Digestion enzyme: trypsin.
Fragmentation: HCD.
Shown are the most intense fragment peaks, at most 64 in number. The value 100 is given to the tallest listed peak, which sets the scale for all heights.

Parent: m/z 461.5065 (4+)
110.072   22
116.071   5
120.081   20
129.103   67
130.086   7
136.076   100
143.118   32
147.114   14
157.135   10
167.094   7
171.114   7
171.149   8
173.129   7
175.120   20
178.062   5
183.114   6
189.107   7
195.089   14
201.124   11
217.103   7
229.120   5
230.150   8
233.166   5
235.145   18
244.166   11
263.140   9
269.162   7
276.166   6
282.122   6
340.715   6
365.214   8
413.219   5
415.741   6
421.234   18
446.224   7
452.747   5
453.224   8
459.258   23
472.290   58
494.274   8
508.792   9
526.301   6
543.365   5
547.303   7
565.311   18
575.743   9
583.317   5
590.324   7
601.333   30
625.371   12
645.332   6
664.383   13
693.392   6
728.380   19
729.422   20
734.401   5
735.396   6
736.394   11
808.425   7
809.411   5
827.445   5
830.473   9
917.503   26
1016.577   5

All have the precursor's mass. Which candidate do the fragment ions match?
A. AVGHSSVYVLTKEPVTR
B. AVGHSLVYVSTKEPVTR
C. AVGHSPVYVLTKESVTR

The answer is AVGHSLVYVSTKEPVTR, option B.

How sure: almost certain, 99%
Interpreted peaks:
- imm Y, 136.076
- y4, 472.290
- a2, 143.118
- y5, 601.333
- y8, 917.503
- y8^2, 459.258
- imm H, 110.072
- y1, 175.120
- y6, 729.422
- b6, 565.311
- VY-CO internal, 235.145
- GH internal, 195.089
- b7, 664.383
- SL internal, 201.124
- y7, 830.473
- VY internal, 263.140
- y9^2, 508.792
- y6^2, 365.214
- TK internal, 230.150
- y10^2, 590.324
- b6-H2O, 547.303
- STKE internal, 446.224
- SL-CO internal, 173.129
- GH-CO internal, 167.094
- b2, 171.114
- y7^2, 415.741
- SL-H2O internal, 183.114
- y2, 276.166
- GHS internal, 282.122
- b8, 827.445
- y9, 1016.577
- y5-H2O, 583.317